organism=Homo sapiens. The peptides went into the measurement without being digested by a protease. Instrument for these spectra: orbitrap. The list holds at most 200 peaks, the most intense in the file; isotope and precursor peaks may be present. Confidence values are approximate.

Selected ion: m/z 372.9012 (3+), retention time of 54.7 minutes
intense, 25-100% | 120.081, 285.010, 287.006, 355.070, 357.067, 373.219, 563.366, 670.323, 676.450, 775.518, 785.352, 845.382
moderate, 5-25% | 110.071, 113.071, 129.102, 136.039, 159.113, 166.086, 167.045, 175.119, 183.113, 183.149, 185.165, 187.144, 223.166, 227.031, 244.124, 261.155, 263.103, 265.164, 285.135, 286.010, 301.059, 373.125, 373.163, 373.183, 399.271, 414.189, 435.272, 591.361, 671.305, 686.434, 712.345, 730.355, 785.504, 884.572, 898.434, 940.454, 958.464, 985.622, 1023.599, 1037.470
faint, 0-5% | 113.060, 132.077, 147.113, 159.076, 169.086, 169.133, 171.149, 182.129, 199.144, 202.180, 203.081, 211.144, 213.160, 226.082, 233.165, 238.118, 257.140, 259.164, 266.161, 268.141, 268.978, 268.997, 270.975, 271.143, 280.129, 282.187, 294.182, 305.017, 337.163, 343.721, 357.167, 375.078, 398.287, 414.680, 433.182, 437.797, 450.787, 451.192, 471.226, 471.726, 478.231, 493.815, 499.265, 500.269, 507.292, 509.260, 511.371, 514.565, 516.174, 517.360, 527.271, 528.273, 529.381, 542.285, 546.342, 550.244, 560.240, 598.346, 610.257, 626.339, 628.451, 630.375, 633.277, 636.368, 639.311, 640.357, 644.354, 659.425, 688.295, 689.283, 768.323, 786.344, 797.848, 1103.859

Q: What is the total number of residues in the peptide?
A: 9 residues.

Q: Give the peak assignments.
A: 676.450 (y5) | 775.518 (y6) | 563.366 (y4) | 120.081 (F immonium) | 166.086 (y1) | 435.272 (y3) | 985.622 (y8-NH3) | 437.797 (y7++) | 226.082 (b2-NH3) | 282.187 (y4++) | 546.342 (y4-NH3) | 659.425 (y5-NH3)

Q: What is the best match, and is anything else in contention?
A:
1. NQVVLKRLF | 0.99

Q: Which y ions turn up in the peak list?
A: y1, y3, y4, y5, y6 and y7.

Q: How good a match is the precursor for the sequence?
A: Theory gives m/z 372.9011; the error is then +0.2 ppm.

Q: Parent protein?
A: Large ribosomal subunit protein eL18 (RPL18, Q07020), residues 44 to 52.